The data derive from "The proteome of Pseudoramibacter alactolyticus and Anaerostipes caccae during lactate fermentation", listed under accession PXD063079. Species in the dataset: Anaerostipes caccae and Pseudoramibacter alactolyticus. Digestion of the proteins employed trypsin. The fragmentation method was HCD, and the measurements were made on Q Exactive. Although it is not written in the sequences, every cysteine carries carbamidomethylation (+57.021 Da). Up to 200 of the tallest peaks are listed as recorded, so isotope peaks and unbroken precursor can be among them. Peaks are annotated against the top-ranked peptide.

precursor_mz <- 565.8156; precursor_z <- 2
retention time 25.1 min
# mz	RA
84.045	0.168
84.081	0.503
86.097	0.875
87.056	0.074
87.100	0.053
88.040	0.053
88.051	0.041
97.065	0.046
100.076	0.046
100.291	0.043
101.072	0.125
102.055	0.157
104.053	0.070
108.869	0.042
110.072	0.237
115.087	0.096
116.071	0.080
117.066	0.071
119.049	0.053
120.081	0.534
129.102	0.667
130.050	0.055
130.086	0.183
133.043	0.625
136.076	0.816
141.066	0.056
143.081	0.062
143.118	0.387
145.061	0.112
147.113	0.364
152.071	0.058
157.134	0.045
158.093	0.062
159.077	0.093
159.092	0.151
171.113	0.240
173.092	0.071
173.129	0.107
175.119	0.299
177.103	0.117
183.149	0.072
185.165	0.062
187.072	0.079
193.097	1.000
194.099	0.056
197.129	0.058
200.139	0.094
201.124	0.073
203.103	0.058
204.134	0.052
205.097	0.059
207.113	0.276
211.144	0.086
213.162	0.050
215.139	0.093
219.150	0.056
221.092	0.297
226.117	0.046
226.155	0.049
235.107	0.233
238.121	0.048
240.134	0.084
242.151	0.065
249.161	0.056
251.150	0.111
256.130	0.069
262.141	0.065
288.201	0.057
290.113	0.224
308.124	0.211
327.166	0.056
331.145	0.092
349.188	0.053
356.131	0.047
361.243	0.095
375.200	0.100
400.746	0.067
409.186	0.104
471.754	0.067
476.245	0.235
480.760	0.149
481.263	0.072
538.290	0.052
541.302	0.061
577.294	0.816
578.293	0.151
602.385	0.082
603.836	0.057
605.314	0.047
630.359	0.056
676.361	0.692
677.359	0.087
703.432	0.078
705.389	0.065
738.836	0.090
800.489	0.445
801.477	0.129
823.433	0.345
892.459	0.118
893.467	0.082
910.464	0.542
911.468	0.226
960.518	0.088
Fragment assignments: 147.11 -> y1 +K, 361.24 -> y3 +TI, 602.39 -> y6 +GAI, 703.43 -> y7 +T, 800.49 -> y8 +P, 400.75 -> y8++, 960.52 -> y9 +C, 480.76 -> y9++, 171.11 -> b2 +AV, 331.15 -> b3 +C, 129.10 -> y1-H2O, 130.09 -> y1-NH3, 471.75 -> y9-H2O++, 143.12 -> a2, 84.08 -> immonium K-NH3, 86.10 -> immonium L/I, 133.04 -> immonium C(cam), 87.10 -> immonium L/I isotope, 481.26 -> y9++ isotope
Candidate: AVCPTGAITIK
Match confidence: secure
Chemical formula: C49H87N13O15S
Monoisotopic mass: 1129.6165 Da
Error: +0.1 ppm
Backbone bonds with an ion: 6 of 10
Protein match: Hydrogenase, Fe-only (ANACAC_01601, B0MDF8)
Order taken from the database: A1-V2, G6-I8, T9-I10